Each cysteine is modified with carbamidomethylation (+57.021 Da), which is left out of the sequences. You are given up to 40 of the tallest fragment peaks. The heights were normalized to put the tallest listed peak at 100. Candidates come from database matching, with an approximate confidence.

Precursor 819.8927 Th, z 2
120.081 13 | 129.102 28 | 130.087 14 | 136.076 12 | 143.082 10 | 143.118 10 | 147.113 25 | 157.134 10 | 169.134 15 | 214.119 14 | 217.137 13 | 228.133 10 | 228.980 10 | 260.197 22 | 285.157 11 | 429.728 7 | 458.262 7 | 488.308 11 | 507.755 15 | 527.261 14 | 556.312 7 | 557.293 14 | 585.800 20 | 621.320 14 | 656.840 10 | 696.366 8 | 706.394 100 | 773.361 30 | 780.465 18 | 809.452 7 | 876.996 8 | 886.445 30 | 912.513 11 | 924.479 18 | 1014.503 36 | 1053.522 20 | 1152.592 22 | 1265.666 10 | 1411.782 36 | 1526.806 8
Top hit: LMGEEVM[+15.9949]MDVIDLK 35% or LMGEEVMM[+15.9949]DVIDLK 20% or other 45%
Same sequence; the site is what is uncertain.
Measured neutral mass: 1637.771 Da
Annotated peaks for the leading candidate:
ion	m/z
y1-H2O	129.102
y1-NH3	130.087
y1	147.113
a2	217.137
y2	260.197
y4	488.308

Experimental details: The protease here was trypsin. Mass spectrometer: Orbitrap Exploris 480. Fragmentation method: HCD.